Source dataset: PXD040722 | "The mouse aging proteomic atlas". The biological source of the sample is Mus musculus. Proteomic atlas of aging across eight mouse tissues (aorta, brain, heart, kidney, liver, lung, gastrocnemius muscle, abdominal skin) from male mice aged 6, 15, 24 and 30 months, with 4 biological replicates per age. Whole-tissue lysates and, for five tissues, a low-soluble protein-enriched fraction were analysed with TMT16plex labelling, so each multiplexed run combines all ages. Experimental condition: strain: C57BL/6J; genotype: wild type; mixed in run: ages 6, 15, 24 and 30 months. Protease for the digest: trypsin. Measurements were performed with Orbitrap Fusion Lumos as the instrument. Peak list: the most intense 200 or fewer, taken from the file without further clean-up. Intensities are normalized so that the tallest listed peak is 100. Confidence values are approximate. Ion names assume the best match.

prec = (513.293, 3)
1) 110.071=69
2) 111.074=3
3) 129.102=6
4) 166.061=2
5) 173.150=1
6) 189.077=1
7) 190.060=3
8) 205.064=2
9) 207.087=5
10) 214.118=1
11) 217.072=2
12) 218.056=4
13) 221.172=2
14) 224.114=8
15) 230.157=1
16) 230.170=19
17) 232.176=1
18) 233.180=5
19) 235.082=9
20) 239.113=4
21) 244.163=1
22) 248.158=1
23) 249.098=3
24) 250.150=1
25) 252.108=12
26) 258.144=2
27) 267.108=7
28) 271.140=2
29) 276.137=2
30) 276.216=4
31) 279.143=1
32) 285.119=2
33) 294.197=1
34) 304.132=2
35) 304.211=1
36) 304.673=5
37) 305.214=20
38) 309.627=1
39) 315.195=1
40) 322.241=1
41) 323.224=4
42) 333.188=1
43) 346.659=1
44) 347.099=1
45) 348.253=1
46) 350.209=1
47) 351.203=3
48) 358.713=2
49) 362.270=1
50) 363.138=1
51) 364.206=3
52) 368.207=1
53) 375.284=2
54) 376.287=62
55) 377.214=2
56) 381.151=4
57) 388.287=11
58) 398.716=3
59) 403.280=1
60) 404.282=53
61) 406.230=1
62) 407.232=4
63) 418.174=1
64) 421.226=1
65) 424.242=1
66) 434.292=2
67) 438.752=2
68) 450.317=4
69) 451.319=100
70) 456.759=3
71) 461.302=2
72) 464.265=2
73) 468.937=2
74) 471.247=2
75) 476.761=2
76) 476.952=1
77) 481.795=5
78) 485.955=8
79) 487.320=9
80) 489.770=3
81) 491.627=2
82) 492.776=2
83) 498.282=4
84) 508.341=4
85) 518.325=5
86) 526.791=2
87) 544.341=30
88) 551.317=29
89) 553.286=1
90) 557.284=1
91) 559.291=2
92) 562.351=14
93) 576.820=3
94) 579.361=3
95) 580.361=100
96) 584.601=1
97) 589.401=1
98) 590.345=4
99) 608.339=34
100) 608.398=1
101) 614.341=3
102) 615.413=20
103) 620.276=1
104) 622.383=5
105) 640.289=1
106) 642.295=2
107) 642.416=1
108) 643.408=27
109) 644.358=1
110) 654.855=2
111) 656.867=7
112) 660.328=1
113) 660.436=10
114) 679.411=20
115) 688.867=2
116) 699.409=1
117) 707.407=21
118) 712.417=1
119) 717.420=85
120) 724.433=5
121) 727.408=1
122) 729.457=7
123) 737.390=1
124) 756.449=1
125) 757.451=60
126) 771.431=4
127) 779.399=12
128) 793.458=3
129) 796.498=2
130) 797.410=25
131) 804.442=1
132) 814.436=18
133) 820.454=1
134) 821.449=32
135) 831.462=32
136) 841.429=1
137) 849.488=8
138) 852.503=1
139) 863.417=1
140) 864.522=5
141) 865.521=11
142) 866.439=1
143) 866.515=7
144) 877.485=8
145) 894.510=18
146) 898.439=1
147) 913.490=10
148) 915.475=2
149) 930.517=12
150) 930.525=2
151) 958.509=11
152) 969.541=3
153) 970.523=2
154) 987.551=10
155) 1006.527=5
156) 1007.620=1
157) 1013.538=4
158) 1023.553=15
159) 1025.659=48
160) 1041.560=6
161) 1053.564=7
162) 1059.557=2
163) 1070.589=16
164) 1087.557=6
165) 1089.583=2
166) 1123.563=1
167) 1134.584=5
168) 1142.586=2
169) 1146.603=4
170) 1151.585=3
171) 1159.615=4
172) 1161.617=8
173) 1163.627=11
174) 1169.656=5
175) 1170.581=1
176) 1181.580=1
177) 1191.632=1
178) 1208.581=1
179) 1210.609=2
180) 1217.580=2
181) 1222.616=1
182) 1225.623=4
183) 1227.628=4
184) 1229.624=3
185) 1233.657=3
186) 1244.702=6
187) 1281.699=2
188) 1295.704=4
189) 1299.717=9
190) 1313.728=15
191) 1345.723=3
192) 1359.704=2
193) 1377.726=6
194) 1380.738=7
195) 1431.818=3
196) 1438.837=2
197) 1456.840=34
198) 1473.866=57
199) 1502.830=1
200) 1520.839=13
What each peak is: tag ion (305.214), y3++ (364.206), a1 (376.287), b1 (404.282), y1-NH3 (434.292), y1 (451.319), b2-CH4SO (487.320), b2 (551.317), y2-H2O (562.351), y2 (580.361), b4-H2O (793.458), b5-CH4SO (894.510), b5 (958.509), y5-H2O (969.541), y5-NH3 (970.523), y5 (987.551), b6-CH4SO (1023.553), a6 (1059.557), y6-CH4SO (1070.589), b6 (1087.557), y6 (1134.584)
Assignment: [TMTpro]-VM[Oxidation]FLM[Oxidation]EK[TMTpro]
Posterior probability: 0.70
Precursor neutral mass: 1536.857 Da